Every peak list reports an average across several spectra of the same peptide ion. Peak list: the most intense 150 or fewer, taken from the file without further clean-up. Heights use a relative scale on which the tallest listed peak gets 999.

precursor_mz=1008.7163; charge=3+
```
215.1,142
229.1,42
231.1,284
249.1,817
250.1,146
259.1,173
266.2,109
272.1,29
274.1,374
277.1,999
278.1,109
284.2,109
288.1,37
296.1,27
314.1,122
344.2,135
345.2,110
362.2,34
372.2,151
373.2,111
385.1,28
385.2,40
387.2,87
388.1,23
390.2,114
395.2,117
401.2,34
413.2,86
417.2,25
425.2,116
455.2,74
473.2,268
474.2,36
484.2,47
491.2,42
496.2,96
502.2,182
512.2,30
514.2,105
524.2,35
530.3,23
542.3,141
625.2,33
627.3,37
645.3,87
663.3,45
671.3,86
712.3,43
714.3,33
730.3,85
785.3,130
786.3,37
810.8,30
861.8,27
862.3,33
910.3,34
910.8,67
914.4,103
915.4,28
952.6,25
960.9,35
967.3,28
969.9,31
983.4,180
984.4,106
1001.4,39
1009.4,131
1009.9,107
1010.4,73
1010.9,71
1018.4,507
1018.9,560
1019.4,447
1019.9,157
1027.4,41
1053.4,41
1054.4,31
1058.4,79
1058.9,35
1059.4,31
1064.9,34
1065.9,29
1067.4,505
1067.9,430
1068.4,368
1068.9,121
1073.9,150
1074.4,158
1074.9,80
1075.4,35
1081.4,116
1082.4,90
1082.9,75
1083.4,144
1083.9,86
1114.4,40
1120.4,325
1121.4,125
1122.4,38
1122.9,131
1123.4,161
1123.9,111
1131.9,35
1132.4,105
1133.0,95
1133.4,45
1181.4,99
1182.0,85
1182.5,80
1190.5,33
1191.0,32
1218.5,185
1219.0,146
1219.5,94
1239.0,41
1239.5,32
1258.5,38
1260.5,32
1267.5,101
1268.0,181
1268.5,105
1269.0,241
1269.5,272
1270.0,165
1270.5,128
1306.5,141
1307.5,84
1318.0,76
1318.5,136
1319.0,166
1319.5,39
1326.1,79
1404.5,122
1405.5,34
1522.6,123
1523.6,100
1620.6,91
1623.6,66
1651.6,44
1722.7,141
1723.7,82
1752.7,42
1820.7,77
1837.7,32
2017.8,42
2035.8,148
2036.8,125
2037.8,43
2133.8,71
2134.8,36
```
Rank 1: EFITGDVEPTDAES[Phospho]AWHS[Phospho]ENEEEDK
Posterior probability: 99%
PTMs: phosphorylation on S14 and phosphorylation on S18
Elemental formula: C121H176N30O57P2
Calculated mass: 3023.1271 Da
Matched intensity: 34%
Protein: Nucleosome assembly protein 1-like 4 (Nap1l4, Q78ZA7)
Position in protein: 108-132
Stretches of unproven order: E1-F2, V7-E8, T10-D11, A12-E13, S14-H17, S18-K25
Annotated peaks: 249.1 a2, 259.1 b2-H2O, 277.1 b2, 362.2 a3, 372.2 b3-H2O, 390.2 b3, 473.2 b4-H2O, 474.2 b4-H2O M+1, 491.2 b4, 502.2 y4-H2O, 645.3 b6-H2O, 663.3 b6, 810.8 y12^2+, 861.8 y14-H3PO4^2+, 969.9 y16-H3PO4^2+, 983.4 b17^2+, 1018.9 y16^2+, 1067.4 y17^2+ or b18^2+, 1181.4 y19^2+, 1218.5 y21-H3PO4^2+, 1239.0 y20^2+, 1267.5 y21^2+, 1268.5 b22-H3PO4^2+, 1404.5 b13, 1405.5 b13 M+1, 1522.6 y12-H3PO4, 1523.6 y12-H3PO4 M+1, 1620.6 y12, 1651.6 y13-H3PO4, 1722.7 y14-H3PO4, 1723.7 y14-H3PO4 M+1, 1820.7 y14, 1837.7 y15-H3PO4, 2035.8 y17-H3PO4, 2133.8 y17, 2134.8 y17 M+1

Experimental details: Organism(s): Mus musculus. Spectra were acquired by HCD fragmentation. Fragment masses are of low resolution, good to about 0.5 m/z.